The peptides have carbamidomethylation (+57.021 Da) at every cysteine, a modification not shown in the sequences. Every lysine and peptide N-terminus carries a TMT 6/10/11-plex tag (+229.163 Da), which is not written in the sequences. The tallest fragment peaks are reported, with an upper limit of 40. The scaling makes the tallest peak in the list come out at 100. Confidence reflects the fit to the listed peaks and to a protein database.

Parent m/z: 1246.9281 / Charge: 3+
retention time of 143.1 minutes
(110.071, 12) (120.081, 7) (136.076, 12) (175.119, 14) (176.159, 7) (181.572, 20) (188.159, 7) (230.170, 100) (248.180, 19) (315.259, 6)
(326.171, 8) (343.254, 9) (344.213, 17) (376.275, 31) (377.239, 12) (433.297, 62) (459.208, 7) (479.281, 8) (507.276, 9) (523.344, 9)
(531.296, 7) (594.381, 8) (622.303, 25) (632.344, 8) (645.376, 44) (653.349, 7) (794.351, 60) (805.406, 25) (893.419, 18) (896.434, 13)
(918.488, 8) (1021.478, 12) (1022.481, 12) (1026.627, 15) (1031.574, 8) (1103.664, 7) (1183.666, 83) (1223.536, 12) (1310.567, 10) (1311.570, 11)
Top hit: NYDGDVQSDSVAQGYGSLGMM[Oxidation]TSVLICPDGK
How sure: 50%
Not ruled out: NYDGDVQSDSVAQGYGSLGM[Oxidation]MTSVLICPDGK, 40%
Positional isomers that this scan does not fully resolve.
Source protein: Isocitrate dehydrogenase [NADP] cytoplasmic (Idh1, O88844)
Position in protein: 271-301
Species: Mus musculus
Peak annotations for the first candidate: 376.275: y1, 433.297: y2, 645.376: y4, 805.406: y5, 918.488: y6, 1031.574: y7, 344.213: b1, 507.276: b2, 622.303: b3, 794.351: b5, 893.419: b6, 1021.478: b7, 1223.536: b9, 1310.567: b10, 531.296: y3-NH3, 479.281: a2, 136.076: Imm-Y, 230.170: whole tag, 1022.481: b7 M+1, 1311.570: b10 M+1

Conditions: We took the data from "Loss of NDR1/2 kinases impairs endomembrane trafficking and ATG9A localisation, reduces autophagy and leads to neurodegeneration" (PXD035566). The origin of the sample is Mus musculus. Experimental condition: strain: C57BL/6J background; material: hippocampus; time: postnatal day 20; extract: total proteome (phospho-enrichment flow-through), high-pH reversed-phase fraction; tmt mix: 5 control and 5 Ndr1/2 double knockout hippocampi; fraction: high-pH fraction 4. enzyme=trypsin. MS/MS on Orbitrap Eclipse, fragmentation by HCD.